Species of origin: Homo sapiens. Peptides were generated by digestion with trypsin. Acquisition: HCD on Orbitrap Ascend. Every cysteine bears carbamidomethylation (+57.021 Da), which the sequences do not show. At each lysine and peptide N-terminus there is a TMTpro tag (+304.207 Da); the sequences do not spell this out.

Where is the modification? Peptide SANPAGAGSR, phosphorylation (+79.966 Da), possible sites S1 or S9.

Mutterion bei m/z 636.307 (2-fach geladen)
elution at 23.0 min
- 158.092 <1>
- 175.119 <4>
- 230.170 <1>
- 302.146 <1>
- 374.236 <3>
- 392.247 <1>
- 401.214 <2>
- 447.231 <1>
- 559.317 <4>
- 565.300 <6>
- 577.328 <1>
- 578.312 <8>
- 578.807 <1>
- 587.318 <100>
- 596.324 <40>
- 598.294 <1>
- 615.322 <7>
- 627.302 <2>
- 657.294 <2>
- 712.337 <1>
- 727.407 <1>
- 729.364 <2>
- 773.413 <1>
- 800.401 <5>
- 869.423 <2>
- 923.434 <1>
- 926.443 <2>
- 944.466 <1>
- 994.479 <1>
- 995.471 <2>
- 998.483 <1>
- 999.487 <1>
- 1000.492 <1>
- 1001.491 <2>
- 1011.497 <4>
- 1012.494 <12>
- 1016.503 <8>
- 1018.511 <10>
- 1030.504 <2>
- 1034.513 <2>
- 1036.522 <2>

Ion(s) y7 at 615.322, b3 at 657.294 and y9 at 800.401: match for S1, no match for S9. Site = S1; peptide = S[Phospho]ANPAGAGSR.

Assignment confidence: 99%
Peaks accounted for:
158.092: y1-17
175.119: y1
302.146: y3-17
447.231: y5
559.317: b3-98
587.318: parent-98(2+)
598.294: y7-17
615.322: y7
627.302: parent-18(2+)
657.294: b3
712.337: y8-17
727.407: b5-98
729.364: y8
800.401: y9